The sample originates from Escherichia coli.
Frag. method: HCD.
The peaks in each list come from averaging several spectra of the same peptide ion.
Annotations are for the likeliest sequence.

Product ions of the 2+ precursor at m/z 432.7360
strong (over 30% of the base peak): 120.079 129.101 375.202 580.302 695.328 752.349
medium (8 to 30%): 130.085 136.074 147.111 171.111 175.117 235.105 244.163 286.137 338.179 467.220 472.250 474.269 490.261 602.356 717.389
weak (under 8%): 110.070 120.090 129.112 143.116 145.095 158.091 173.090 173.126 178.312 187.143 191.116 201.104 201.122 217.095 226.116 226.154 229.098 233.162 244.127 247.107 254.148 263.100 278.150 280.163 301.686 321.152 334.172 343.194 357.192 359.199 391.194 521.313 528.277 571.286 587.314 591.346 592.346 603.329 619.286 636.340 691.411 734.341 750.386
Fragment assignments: y1 = 147.111, y2 = 278.150, y3 = 375.202, y4 = 474.269, y5^2 = 301.686, y6 = 717.389, y6^2 = 359.199, b2 = 263.100, b3 = 391.194, b4 = 490.261, b5 = 587.314, y1-H2O = 129.101, y1-NH3 = 130.085, y3-H2O = 357.192, b4-H2O = 472.250, a2 = 235.105, int. DKV = 343.194, imm. F = 120.079
Putative peptide: FDKVPMK (prob. 99%)
Formula: C40H65N9O10S | Intensity explained: 39% | Protein match: 2,3,4,5-tetrahydropyridine-2,6-dicarboxylate N-succinyltransferase (dapD, P0A9D8) | Protein positions: 83-89 | Order taken from the database: none